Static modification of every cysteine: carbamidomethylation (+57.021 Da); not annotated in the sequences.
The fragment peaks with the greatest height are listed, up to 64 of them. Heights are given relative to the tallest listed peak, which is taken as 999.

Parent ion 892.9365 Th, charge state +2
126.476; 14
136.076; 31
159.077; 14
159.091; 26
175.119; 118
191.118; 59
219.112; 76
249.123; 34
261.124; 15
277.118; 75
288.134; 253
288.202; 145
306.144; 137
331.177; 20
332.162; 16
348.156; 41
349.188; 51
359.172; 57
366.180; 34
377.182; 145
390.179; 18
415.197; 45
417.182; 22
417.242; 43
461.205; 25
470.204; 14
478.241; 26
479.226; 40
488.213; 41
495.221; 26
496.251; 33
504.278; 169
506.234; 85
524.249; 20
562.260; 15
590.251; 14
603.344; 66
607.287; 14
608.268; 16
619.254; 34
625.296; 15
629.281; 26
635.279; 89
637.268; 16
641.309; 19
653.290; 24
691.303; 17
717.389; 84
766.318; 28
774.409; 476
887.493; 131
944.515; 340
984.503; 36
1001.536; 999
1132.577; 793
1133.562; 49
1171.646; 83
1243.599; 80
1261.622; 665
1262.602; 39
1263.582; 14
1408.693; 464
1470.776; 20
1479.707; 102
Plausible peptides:
#1 GTFAFEMGGLGNVSEIR (99%)
PTMs: none | Molecular formula: C78H121N21O25S | Intensity explained: 87% | Cleavages seen: 15 of 16 | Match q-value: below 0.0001 | Source protein: Methyltransferase domain-containing protein (SMACR_01627, A0A8S9A0M5) | Taxon: Sordaria macrospora | Neutral mass: 1783.858 Da | Order not fixed by the main ion series: G1-T2
Assigned peaks: 159.077 is b2 | 175.119 is y1 | 191.118 is int. FA-CO | 219.112 is int. FA | 249.123 is int. TF | 277.118 is int. FE | 288.134 is b3-H2O | 288.202 is y2 | 306.144 is b3 | 348.156 is int. AFE | 349.188 is a4 | 359.172 is b4-H2O | 366.180 is int. FAF | 377.182 is b4 | 417.242 is y3 | 495.221 is int. FAFE | 504.278 is y4 | 506.234 is b5-H2O | 524.249 is b5 | 603.344 is y5 | 625.296 is a6 | 635.279 is b6-H2O | 653.290 is b6 | 717.389 is y6 | 766.318 is b7-H2O | 774.409 is y7 | 887.493 is y8 | 944.515 is y9 | 984.503 is y10-NH3 | 1001.536 is y10 | 1132.577 is y11 | 1243.599 is y12-H2O | 1261.622 is y12 | 1263.582 is b13-H2O | 1408.693 is y13

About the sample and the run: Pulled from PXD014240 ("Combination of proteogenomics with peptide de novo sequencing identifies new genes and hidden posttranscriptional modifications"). Source species: Sordaria macrospora. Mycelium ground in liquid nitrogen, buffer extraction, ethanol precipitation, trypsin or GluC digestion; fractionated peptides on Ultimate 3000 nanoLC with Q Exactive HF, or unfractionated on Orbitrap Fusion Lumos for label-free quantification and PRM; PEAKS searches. Digestion: trypsin.